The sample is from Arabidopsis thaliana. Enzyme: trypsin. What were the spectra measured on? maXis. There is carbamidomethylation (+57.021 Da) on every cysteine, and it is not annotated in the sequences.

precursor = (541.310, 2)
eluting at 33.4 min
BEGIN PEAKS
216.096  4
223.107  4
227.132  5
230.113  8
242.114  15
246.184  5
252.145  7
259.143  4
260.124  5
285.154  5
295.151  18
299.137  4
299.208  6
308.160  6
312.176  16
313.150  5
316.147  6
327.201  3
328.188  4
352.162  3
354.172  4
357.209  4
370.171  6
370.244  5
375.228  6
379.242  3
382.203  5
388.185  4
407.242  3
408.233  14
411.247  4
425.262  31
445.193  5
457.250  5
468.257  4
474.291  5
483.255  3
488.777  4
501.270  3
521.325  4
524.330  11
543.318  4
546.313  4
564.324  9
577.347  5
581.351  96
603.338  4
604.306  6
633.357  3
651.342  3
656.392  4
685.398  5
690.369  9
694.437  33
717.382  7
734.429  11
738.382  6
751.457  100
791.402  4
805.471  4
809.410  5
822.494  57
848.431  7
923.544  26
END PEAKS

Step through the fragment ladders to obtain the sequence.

Charge 2+ and m/z 541.310 put the neutral mass of the precursor at 1080.605 Da.

From a start of water plus a proton (19.018), the y ions read from the C-terminal end:
y2 312.176: +293.158 = a gap that fits H + R (order open)
y3 425.262: +113.086 = L/I
y4 524.330: +99.068 = V
y5 581.351: +57.021 = G
y6 694.437: +113.086 = L/I
y7 751.457: +57.020 = G
y8 822.494: +71.037 = A
y9 923.544: +101.050 = T
Step from the final y ion to the whole peptide (MH+): 158.07 = a gap that fits A + S, or G + T (order open)

For the b series, read from the N-terminus and start from a proton (1.007):
b? 260.124: +259.117 = a gap that fits C(+57.02) + V, or K + M, or M + Q (order open)
b? 388.185: +128.061 = a gap that fits Q, or A + G (order open)
b? 501.270: +113.085 = L/I

From these steps alone: [158.07]TAGLGVL[293.158]. L is written for L/I.

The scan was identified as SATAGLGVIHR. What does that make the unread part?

SA accounts for the 158.07 gap (calc. 158.069).
HR accounts for the 293.158 gap (calc. 293.160).
The peptide's calculated mass is 1080.604 Da.

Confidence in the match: 0.99
Explained peaks:
230.113 internal-TAG
242.114 b3-H2O
260.124 b3
295.151 y2-NH3
312.176 y2
313.150 b4-H2O
327.201 internal-GLGV
370.171 b5-H2O
388.185 b5
407.242 internal-GVIH
408.233 y3-NH3
425.262 y3
483.255 b6-H2O
501.270 b6
524.330 y4
564.324 y5-NH3
581.351 y5
694.437 y6
734.429 y7-NH3
751.457 y7
805.471 y8-NH3
822.494 y8
923.544 y9